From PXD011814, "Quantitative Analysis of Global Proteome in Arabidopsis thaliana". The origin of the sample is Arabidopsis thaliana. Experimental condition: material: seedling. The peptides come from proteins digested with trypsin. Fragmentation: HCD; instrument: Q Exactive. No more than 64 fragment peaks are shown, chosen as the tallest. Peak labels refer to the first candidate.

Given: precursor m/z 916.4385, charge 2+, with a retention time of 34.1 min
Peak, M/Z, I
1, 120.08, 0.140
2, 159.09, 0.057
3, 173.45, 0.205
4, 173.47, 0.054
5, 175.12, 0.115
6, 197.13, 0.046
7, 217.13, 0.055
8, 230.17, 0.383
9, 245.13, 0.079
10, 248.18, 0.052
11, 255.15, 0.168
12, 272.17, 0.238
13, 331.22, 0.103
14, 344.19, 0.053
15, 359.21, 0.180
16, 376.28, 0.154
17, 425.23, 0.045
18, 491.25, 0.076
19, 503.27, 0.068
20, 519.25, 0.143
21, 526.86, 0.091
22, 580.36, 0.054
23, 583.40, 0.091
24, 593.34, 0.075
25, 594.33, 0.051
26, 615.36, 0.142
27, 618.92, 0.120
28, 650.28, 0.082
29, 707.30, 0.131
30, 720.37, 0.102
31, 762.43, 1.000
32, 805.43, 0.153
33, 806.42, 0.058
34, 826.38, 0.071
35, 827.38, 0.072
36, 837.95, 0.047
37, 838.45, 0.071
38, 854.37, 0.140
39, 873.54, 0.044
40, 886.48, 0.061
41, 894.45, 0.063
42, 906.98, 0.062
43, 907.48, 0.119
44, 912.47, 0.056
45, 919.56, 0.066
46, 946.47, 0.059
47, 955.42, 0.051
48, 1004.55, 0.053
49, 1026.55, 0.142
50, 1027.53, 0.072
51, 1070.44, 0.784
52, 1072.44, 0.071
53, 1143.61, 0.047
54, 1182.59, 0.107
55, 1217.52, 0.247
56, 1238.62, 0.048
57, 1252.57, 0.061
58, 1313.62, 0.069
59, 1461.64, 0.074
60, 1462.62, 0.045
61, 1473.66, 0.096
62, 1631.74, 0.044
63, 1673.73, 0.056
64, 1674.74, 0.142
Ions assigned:
175.12  y1
272.17  y2
615.36  y5
762.43  y6
1182.59  y10
1313.62  y11
1473.66  y12
359.21  b1
519.25  b2
650.28  b3
707.30  b4
854.37  b5
955.42  b6
1070.44  b7
1217.52  b8
1461.64  b10
255.15  y2-NH3
331.22  a1
491.25  a2
197.13  int(VP)
217.13  int(FP-CO)
245.13  int(FP)
344.19  int(PFV)
120.08  immonium F
230.17  whole tag
Suggested sequence: (tmt)-EC(cam)MGFTDFPFVPR (secure, 99%)
Molecular formula: C81[13C]4H123N18[15N]O22S2
Precursor mass error: -0.6 ppm
Precursor neutral mass: 1830.862 Da
Residues the ladder does not order: P9-F10